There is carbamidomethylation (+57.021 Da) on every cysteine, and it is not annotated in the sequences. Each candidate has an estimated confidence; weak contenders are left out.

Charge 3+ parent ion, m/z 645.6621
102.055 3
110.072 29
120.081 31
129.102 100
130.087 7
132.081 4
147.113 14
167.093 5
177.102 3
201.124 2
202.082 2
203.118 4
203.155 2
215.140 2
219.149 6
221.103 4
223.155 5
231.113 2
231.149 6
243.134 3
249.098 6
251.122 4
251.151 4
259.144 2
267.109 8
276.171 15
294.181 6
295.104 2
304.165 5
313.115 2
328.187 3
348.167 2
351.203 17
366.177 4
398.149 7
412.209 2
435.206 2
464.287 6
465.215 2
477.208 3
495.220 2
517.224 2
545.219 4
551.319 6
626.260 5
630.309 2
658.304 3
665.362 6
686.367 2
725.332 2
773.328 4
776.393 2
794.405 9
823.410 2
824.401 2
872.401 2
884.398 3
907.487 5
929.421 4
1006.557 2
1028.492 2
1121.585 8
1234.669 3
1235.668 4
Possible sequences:
* [Acetyl]-VFM[Oxidation]QHIDVLENSLGFK	85%
* something unlisted	15%
PTMs: acetylation on the N-terminus and oxidation on M3
Monoisotopic mass: 1933.9608 Da
Precursor error: +1.9 ppm
Explained intensity: 70%
Bond coverage: 12 of 15
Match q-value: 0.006
Order not shown by the fragments: V1-Q4
Matched peaks: y1-H2O 129.102, immonium F 120.081, immonium H 110.072, y3 351.203, y2-H2O 276.171, y1 147.113, y7 794.405, y10 1121.585, y1-NH3 130.087, y4 464.287, y6 665.362, y2 294.181, y5 551.319, y8 907.487, internal-HID 366.177, b7 929.421, y11 M+1 1235.668, immonium E 102.055, y11 1234.669, internal-IDV 328.187, b7²⁺ 465.215, y7-H2O 776.393, y12²⁺ 686.367, y9 1006.557, b8 1028.492

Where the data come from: Sampled organism(s): Rattus norvegicus. Sample details: method: nanoLC-MS/MS, data-dependent acquisition, label-free. Digestion was done with trypsin.